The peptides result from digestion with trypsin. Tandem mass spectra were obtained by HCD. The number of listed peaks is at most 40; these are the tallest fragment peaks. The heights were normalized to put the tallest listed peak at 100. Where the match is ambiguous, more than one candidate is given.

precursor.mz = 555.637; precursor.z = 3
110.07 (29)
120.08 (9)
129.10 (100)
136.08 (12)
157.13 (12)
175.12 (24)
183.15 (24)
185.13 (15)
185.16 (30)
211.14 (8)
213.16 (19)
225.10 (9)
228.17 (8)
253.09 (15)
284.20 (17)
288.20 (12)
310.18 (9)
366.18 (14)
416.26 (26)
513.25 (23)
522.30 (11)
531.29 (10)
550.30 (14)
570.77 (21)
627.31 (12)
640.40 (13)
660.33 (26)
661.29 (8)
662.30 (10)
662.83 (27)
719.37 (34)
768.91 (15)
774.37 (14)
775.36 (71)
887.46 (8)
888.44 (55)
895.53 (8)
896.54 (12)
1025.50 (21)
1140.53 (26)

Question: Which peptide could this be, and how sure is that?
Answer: KVLAIDHLN[+0.9840]EDQLR
Match probability: 99%

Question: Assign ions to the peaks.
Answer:
| m/z | ion |
|---|---|
| 110.07 | immonium H |
| 157.13 | internal LA-CO |
| 175.12 | y_1+ |
| 185.13 | internal LA |
| 185.16 | internal VL-CO |
| 211.14 | b_2-NH3+ |
| 213.16 | internal VL |
| 225.10 | internal DH-CO |
| 228.17 | b_2+ |
| 253.09 | internal DH |
| 284.20 | internal VLA |
| 288.20 | y_2+ |
| 366.18 | internal IDH |
| 416.26 | y_3+ |
| 513.25 | y_8++ |
| 531.29 | y_4+ |
| 570.77 | y_9++ |
| 627.31 | y_10++ |
| 640.40 | b_6+ |
| 660.33 | y_5+ |
| 662.83 | y_11++ |
| 719.37 | y_12++ |
| 768.91 | y_13++ |
| 775.36 | y_6+ |
| 888.44 | y_7+ |
| 1025.50 | y_8+ |
| 1140.53 | y_9+ |

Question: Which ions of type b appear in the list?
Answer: b2 and b6.

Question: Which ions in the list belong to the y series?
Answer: y1, y2, y3, y4, y5, y6, y7, y8, y9, y10, y11, y12 and y13.